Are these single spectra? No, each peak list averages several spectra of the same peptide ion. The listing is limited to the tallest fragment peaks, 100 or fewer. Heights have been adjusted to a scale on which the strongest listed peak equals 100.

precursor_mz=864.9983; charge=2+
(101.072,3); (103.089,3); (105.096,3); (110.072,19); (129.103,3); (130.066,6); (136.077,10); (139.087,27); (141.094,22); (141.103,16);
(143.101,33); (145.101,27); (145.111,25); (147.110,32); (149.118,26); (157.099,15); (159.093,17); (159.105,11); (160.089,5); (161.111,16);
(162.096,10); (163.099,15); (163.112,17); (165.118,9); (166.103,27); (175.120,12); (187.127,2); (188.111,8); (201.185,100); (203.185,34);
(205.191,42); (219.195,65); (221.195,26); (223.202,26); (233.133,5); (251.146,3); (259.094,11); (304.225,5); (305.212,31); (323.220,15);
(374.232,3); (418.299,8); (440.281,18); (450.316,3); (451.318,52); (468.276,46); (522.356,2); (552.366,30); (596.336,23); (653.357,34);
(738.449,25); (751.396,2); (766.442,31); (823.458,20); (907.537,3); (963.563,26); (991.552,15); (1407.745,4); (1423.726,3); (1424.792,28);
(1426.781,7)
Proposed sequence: [iTRAQ8plex]-YQGIGPAWTK[iTRAQ8plex] 0.99
Modifications: an iTRAQ 8-plex tag on the N-terminus and an iTRAQ 8-plex tag on K10 | Calculated monoisotopic mass: 1727.9820 Da | Matched intensity: 33% | Bonds covered: 8 of 9 | Residues whose order the peaks leave open: P6-A7
Fragment annotation: y(1) (451.318), b(1) (468.276), b(3) (653.357), whole tag (305.212), b(4) (766.442), y(2) (552.366), y(6) (963.563), y(3) (738.449), b(2) (596.336), b(5) (823.458), a(1) (440.281), W immonium (159.093), b(7) (991.552), Y immonium (136.077), Q immonium (101.072)

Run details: Biological source: Escherichia coli. For these spectra the fragmentation method was HCD.